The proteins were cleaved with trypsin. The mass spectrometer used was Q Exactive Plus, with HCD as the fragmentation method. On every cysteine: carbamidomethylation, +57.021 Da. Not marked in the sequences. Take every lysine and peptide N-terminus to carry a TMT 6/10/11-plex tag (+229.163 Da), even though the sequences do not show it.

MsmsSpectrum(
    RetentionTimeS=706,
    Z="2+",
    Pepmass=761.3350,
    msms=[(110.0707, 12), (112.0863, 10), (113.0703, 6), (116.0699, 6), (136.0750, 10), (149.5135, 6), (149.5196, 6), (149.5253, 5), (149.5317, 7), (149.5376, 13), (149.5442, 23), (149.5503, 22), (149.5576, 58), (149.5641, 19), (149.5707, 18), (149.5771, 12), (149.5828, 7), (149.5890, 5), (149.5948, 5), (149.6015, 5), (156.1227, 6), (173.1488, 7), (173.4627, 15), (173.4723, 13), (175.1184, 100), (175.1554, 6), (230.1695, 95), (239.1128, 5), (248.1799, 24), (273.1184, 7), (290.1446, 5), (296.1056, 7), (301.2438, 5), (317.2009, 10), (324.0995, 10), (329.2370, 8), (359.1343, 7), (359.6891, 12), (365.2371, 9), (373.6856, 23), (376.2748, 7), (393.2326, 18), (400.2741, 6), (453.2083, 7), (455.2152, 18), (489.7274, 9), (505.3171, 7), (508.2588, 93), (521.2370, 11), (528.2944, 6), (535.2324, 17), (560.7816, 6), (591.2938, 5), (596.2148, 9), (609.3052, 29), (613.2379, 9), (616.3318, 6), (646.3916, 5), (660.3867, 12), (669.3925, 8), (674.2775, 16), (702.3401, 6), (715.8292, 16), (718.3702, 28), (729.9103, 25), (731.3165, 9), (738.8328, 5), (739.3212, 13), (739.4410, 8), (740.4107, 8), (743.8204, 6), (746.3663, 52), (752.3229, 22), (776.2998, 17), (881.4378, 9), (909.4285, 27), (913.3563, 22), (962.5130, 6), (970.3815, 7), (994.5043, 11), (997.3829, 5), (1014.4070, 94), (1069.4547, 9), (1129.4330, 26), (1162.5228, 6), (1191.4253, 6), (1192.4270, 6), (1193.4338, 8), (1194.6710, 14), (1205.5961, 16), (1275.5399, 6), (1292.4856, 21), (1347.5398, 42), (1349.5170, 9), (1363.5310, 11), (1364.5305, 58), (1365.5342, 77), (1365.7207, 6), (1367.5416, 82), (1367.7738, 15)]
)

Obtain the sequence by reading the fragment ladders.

Precursor m/z 761.3350, charge 2+, neutral mass 1520.655 Da.

y ions: C-terminus first, starting mass water plus a proton (19.018):
y1 175.1184: +156.1006 = R
y2 290.1446: +115.0262 = D
y3 453.2083: +163.0637 = Y
y4 613.2379: +160.0296 = C(+57.02)
y5 776.2998: +163.0619 = Y
y6 913.3563: +137.0565 = H
y7 1014.4070: +101.0507 = T
y8 1129.4330: +115.0260 = D
Step from the last y ion to MH+: 392.23 = Y with the terminal +229.16

b-ion series, N-terminus onward, starting at 1.007 (a proton):
b1 393.2326: +392.2253 = Y with the terminal +229.16
b2 508.2588: +115.0262 = D
b3 609.3052: +101.0464 = T
b4 746.3663: +137.0611 = H
b5 909.4285: +163.0622 = Y
b6 1069.4547: +160.0262 = C(+57.02)
b8 1347.5398: +278.0851 = a gap that could be D + Y, or M + M(+15.99)
Step from the last b ion to MH+ less water: 156.11 = R

This spectrum was matched to YDTHYCYDR, which has a computed mass of 1520.656 Da.

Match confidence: 0.99
Peak identities:
imm H	110.07
imm R-NH3	112.09
imm Y	136.08
y(1)	175.12
cleaved tag	230.17
int(TH)	239.11
y(2)-NH3	273.12
y(2)	290.14
int(YC-CO)	296.11
int(YC)	324.10
a(1)	365.24
b(4)^2	373.69
b(1)	393.23
y(3)	453.21
b(5)^2	455.22
b(2)	508.26
b(6)^2	535.23
b(3)-H2O	591.29
y(4)-NH3	596.21
b(3)	609.31
y(4)	613.24
b(8)^2	674.28
a(4)	718.37
b(4)	746.37
prec-H2O^2	752.32
y(5)	776.30
a(5)	881.44
b(5)	909.43
y(6)	913.36
y(7)-NH3	997.38
y(7)	1014.41
b(6)	1069.45
y(8)	1129.43
b(8)	1347.54